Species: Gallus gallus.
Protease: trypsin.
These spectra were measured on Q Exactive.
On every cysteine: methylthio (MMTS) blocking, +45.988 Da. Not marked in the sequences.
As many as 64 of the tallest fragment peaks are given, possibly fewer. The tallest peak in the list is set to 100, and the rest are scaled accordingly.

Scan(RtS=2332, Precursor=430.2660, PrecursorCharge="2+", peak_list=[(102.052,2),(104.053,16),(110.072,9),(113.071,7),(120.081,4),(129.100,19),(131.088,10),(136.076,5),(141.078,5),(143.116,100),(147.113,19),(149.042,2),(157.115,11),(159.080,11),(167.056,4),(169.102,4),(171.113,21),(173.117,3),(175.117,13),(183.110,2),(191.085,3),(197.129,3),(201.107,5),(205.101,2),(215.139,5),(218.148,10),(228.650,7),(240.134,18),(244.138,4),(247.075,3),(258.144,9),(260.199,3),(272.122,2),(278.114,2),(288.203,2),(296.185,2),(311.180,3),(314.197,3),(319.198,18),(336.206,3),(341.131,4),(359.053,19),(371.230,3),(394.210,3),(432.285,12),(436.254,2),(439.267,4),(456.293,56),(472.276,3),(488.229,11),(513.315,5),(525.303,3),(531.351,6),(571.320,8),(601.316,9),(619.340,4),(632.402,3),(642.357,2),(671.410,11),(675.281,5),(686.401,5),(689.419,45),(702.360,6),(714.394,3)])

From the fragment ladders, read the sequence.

The precursor, m/z 430.2660 with charge state 2+, has neutral mass 858.517 Da.

In the y series, reading runs from the C-terminus and begins at water plus a proton (19.018):
y1 147.113: +128.095 = K
y2 218.148: +71.035 = A
y3 319.198: +101.050 = T
y4 432.285: +113.087 = L/I
y5 531.351: +99.066 = V
y6 632.402: +101.051 = T
y7 689.419: +57.017 = G
Step from the last y ion to MH+: 170.11 = a gap that fits A + V, or G + L/I (order open)

Together the steps give [gap 170.11]GTVLTAK, with each open stretch written as its mass. L stands for leucine or isoleucine, which have the same mass.

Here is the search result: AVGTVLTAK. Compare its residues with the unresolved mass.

The gap of 170.11 is AV, calculated 170.106.
Calculated mass 858.517 Da; observed 858.517 Da.

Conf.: firm
Identified fragments: a2 (143.116), y1 (147.113), b2 (171.113), int. LT-H2O (197.129), int. LT (215.139), y2 (218.148), int. VGT-H2O (240.134), int. VGT (258.144), y3 (319.198), y7-H2O^2+ (336.206), int. GTVL (371.230), y4 (432.285), y5 (531.351), y6 (632.402), y7-H2O (671.410), y7 (689.419)